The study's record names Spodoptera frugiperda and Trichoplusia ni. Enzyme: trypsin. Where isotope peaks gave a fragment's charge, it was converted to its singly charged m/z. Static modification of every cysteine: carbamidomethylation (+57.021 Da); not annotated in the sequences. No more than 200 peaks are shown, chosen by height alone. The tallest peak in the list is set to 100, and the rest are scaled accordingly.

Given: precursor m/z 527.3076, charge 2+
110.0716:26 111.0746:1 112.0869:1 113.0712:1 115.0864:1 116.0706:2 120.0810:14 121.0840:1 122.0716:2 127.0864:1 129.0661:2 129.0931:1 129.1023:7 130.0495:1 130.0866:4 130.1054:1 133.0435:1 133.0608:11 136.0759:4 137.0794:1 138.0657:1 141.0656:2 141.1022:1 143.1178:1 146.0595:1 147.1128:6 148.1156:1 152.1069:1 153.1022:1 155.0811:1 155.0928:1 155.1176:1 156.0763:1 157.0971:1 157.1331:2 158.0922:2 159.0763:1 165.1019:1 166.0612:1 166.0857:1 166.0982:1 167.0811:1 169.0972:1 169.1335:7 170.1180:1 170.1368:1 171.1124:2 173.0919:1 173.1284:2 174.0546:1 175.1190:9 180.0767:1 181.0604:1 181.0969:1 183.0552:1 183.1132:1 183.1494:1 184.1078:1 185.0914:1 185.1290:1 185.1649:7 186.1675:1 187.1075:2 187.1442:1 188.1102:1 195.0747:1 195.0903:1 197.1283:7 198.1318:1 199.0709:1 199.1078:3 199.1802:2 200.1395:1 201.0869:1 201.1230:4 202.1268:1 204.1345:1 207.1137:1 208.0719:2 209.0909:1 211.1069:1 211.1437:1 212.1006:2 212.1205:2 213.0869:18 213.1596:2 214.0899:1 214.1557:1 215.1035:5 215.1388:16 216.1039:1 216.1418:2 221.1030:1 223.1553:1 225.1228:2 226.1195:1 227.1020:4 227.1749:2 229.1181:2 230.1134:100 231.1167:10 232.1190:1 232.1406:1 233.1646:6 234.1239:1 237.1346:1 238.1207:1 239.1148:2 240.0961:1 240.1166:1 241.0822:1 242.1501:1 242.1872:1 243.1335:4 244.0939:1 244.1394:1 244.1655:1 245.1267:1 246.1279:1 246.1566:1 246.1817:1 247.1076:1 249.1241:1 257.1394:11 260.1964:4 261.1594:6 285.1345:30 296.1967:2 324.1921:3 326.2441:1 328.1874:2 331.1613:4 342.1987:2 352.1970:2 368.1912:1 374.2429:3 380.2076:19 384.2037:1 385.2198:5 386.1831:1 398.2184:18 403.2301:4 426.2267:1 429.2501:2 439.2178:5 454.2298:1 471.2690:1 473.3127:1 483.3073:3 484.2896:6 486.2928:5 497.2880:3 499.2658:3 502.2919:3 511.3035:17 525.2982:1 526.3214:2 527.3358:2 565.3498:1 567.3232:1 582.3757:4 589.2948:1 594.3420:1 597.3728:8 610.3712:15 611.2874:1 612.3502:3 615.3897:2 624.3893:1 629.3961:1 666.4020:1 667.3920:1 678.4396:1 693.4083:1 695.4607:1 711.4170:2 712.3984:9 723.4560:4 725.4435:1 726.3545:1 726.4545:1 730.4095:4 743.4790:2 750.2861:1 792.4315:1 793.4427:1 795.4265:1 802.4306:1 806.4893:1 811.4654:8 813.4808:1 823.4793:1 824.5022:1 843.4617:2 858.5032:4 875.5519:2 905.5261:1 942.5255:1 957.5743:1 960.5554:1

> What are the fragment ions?
133.0608 y1 +N | 230.1134 y2 +P | 331.1613 y3 +T | 285.1345 b2 +HF | 398.2184 b3 +L | 511.3035 b4 +L | 610.3712 b5 +V | 723.4560 b6 +L | 824.5022 b7 +T | 213.0869 y2-NH3 | 525.2982 y5-H2O | 380.2076 b3-H2O | 806.4893 b7-H2O | 257.1394 a2 | 483.3073 a4 | 582.3757 a5 | 695.4607 a6 | 171.1124 internal-TP-CO | 181.0969 internal-TP-H2O | 185.1649 internal-LV-CO | 187.1442 internal-LT-CO | 197.1283 internal-LT-H2O | 199.1078 internal-TP | 199.1802 internal-LL-CO | 213.1596 internal-LV | 215.1388 internal-LT | 227.1749 internal-LL | 233.1646 internal-FL-CO | 261.1594 internal-FL | 326.2441 internal-LLV | 374.2429 internal-FLL | 473.3127 internal-FLLV | 110.0716 H immonium | 120.0810 F immonium | 111.0746 H immonium iso1 | 121.0840 F immonium iso1 | 186.1675 internal-LV-CO iso1 | 198.1318 internal-LT-H2O iso1 | 214.0899 y2-NH3 iso1 | 216.1418 internal-LT iso1 | 231.1167 y2 iso1 | 232.1190 y2 iso2

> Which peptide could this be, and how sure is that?
HFLLVLTPN (prob. 0.99)

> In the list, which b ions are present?
b2, b3, b4, b5, b6 and b7.

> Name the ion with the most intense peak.
The ion observed at m/z 230.1134 is y2. It represents the last 2 residues (PN), charge 1+.

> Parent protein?
ADP-ribosyl cyclase/cyclic ADP-ribose hydrolase (LOC118266873, A0A9R0E6C4, Spodoptera frugiperda), residues 1214 to 1222; the same sequence is also encoded elsewhere (other genes: 2).